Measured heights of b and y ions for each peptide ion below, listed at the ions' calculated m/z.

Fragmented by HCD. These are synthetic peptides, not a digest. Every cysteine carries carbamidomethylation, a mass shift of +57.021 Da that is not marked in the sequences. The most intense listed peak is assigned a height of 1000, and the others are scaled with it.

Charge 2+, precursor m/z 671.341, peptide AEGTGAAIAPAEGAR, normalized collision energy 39
(175.119) 300 "y1"
(201.087) 456 "b2"
(246.156) 23 "y2"
(258.108) 238 "b3"
(303.178) 473 "y3"
(336.177) 11 "y7++"
(359.156) 39 "b4"
(416.178) 37 "b5"
(432.220) 52 "y4"
(487.215) 47 "b6"
(503.257) 49 "y5"
(558.252) 32 "b7"
(600.310) 740 "y6"
(671.336) 1000 "b8"
(671.347) 1000 "y7"
(784.431) 504 "y8"
(855.468) 485 "y9"
(926.505) 157 "y10"
(983.527) 321 "y11"
(1084.575) 37 "y12"
(1141.596) 93 "y13"

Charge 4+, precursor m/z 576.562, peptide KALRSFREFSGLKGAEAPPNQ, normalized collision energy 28
(147.076) 355 "y1"
(261.119) 32 "y2"
(358.172) 30 "y3"
(455.225) 60 "y4"
(550.314) 34 "b15+++"
(593.328) 59 "b16+++"
(617.008) 1000 "b17+++"
(640.349) 79 "b11++"
(649.358) 417 "b18+++"
(681.709) 114 "b19+++"
(696.891) 86 "b12++"
(719.724) 500 "b20+++"
(725.715) 30 "y20+++"
(760.938) 54 "b13++"
(889.489) 29 "b16++"
(925.008) 115 "b17++"

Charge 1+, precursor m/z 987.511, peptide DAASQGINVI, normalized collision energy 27
(187.071) 87 "b2"
(258.108) 209 "b3"
(345.140) 104 "b4"
(473.199) 141 "b5"
(530.221) 498 "b6"
(643.305) 367 "b7"
(730.409) 57 "y7"
(757.348) 273 "b8"
(856.416) 1000 "b9"

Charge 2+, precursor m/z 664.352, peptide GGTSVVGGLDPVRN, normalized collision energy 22
(115.050) 1 "b2"
(133.061) 24 "y1"
(216.098) 46 "b3"
(289.162) 140 "y2"
(303.130) 74 "b4"
(388.230) 19 "y3"
(402.198) 486 "b5"
(414.222) 2 "y8++"
(463.756) 48 "y9++"
(485.283) 495 "y4"
(501.267) 436 "b6"
(513.291) 39 "y10++"
(556.807) 69 "y11++"
(558.288) 119 "b7"
(598.325) 314 "b13++"
(600.310) 320 "y5"
(607.330) 36 "y12++"
(615.310) 48 "b8"
(635.841) 5 "y13++"
(713.394) 90 "y6"
(728.394) 97 "b9"
(770.416) 283 "y7"
(827.437) 1000 "y8"
(843.421) 151 "b10"
(926.505) 737 "y9"
(1025.574) 67 "y10"
(1039.542) 38 "b12"
(1112.606) 19 "y11"
(1195.643) 10 "b13"

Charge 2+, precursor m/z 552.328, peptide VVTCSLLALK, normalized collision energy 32
(147.113) 143 "y1"
(199.144) 624 "b2"
(260.197) 118 "y2"
(300.192) 58 "b3"
(331.234) 233 "y3"
(402.736) 80 "y7++"
(444.318) 160 "y4"
(453.260) 159 "y8++"
(502.794) 12 "y9++"
(557.402) 78 "y5"
(644.434) 357 "y6"
(660.339) 86 "b6"
(773.423) 68 "b7"
(804.465) 267 "y7"
(844.460) 5 "b8"
(905.512) 1000 "y8"
(1004.581) 87 "y9"

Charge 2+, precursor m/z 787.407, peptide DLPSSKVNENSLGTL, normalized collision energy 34
(132.102) 544 "y1"
(229.118) 633 "b2"
(233.150) 1000 "y2"
(290.171) 214 "y3"
(326.171) 142 "b3"
(586.283) 162 "b11++"
(628.330) 94 "b6"
(673.352) 148 "y13++"
(727.398) 232 "b7"
(841.441) 114 "b8"
(970.484) 153 "b9"
(1084.527) 131 "b10"
(1171.559) 118 "b11"
(1248.643) 92 "y12"
(1345.696) 129 "y13"

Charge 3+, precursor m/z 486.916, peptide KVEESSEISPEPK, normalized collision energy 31
(147.113) 284 "y1"
(187.108) 85 "y3++"
(235.634) 171 "y4++"
(244.166) 846 "y2"
(279.150) 146 "y5++"
(335.692) 72 "y6++"
(373.208) 58 "y3"
(470.261) 592 "y4"
(487.245) 1000 "y9++"
(495.243) 108 "b9++"
(557.293) 849 "y5"
(573.288) 121 "b5"
(660.320) 153 "b6"
(670.377) 305 "y6"
(789.362) 532 "b7"
(799.420) 79 "y7"
(902.447) 117 "b8"

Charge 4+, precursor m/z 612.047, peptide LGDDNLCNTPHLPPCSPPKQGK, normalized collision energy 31
(147.113) 161 "y1"
(171.113) 231 "b2"
(204.134) 51 "y2"
(286.140) 149 "b3"
(327.700) 251 "y6++"
(401.167) 130 "b4"
(449.240) 65 "y12+++"
(481.591) 56 "y13+++"
(499.758) 135 "y9++"
(515.210) 86 "b5"
(548.284) 1000 "y10++"
(557.341) 161 "y5"
(606.631) 199 "y16+++"
(619.267) 103 "b11++"
(644.326) 173 "y17+++"
(654.393) 500 "y6"
(673.356) 55 "y12++"
(675.809) 154 "b12++"
(721.882) 240 "y13++"
(724.335) 70 "b13++"
(741.425) 164 "y7"
(829.428) 209 "y15++"
(901.456) 221 "y8"
(909.443) 483 "y16++"
(965.985) 82 "y17++"
(998.509) 165 "y9"
(1080.520) 50 "y19++"
(1095.562) 501 "y10"
(1208.646) 62 "y11"
(1237.527) 90 "b11"

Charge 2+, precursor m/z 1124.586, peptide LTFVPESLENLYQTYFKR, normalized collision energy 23
(175.119) 73 "y1"
(362.207) 179 "b3"
(450.282) 25 "y3"
(461.276) 254 "b4"
(613.346) 28 "y4"
(714.393) 67 "y5"
(842.452) 75 "y6"
(894.452) 1000 "y14++"
(943.986) 126 "y15++"
(1005.515) 104 "y7"
(1016.530) 74 "b9"
(1017.520) 158 "y16++"
(1068.044) 35 "y17++"
(1118.599) 37 "y8"
(1232.642) 72 "y9"
(1243.657) 35 "b11"
(1361.685) 30 "y10"
(1787.896) 140 "y14"

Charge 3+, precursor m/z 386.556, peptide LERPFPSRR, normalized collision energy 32
(166.114) 31 "y2++"
(175.119) 1000 "y1"
(200.121) 66 "b3++"
(243.134) 210 "b2"
(258.156) 297 "y4++"
(331.690) 110 "y5++"
(380.217) 905 "y6++"
(399.235) 326 "b3"
(418.252) 117 "y3"
(458.267) 64 "y7++"
(492.275) 145 "b8++"
(496.288) 75 "b4"
(515.305) 403 "y4"
(522.789) 150 "y8++"
(643.356) 299 "b5"
(662.373) 51 "y5"
(759.426) 74 "y6"
(827.441) 31 "b7"

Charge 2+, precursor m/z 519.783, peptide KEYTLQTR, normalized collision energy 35
(175.119) 173 "y1"
(276.167) 89 "y2"
(763.398) 1000 "b6"
(781.420) 11 "y6"
(910.463) 729 "y7"

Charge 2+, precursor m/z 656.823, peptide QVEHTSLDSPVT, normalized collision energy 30
(110.071) 21 "imm. H"
(120.066) 199 "y1"
(219.134) 77 "y2"
(228.134) 66 "b2"
(316.187) 743 "y3"
(357.177) 25 "b3"
(398.203) 24 "b7++"
(403.219) 144 "y4"
(455.717) 159 "b8++"
(494.236) 75 "b4"
(499.233) 425 "b9++"
(547.759) 506 "b10++"
(592.793) 16 "y11++"
(595.283) 90 "b5"
(597.293) 62 "b11++"
(682.315) 88 "b6"
(795.400) 140 "b7"
(910.427) 239 "b8"
(997.458) 1000 "b9"
(1085.511) 20 "y10"
(1094.511) 14 "b10"
(1193.580) 60 "b11"

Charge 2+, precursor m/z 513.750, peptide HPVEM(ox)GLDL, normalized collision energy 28
(132.102) 478 "y1"
(235.119) 129 "b2"
(247.129) 761 "y2"
(305.636) 155 "b5++"
(334.147) 186 "b6++"
(334.187) 54 "b3"
(390.689) 57 "b7++"
(448.203) 26 "b8++"
(463.230) 114 "b4"
(610.265) 202 "b5"
(667.287) 1000 "b6"
(780.371) 643 "b7"
(895.398) 677 "b8"

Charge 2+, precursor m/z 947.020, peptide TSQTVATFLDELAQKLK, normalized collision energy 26
(147.113) 122 "y1"
(189.087) 33 "b2"
(260.197) 201 "y2"
(317.146) 208 "b3"
(388.292) 226 "y3"
(418.193) 459 "b4"
(516.350) 173 "y4"
(517.262) 433 "b5"
(587.388) 227 "y5"
(588.299) 235 "b6"
(688.893) 81 "y12++"
(689.346) 151 "b7"
(700.472) 133 "y6"
(738.427) 126 "y13++"
(788.951) 190 "y14++"
(817.425) 34 "b15++"
(829.514) 489 "y7"
(836.415) 101 "b8"
(852.980) 359 "y15++"
(873.967) 34 "b16++"
(896.496) 78 "y16++"
(944.541) 424 "y8"
(949.499) 96 "b9"
(1057.625) 457 "y9"
(1064.526) 136 "b10"
(1193.568) 52 "b11"
(1204.694) 454 "y10"
(1305.741) 579 "y11"
(1376.778) 1000 "y12"
(1475.847) 163 "y13"
(1505.748) 17 "b14"
(1576.895) 101 "y14"
(1633.843) 14 "b15"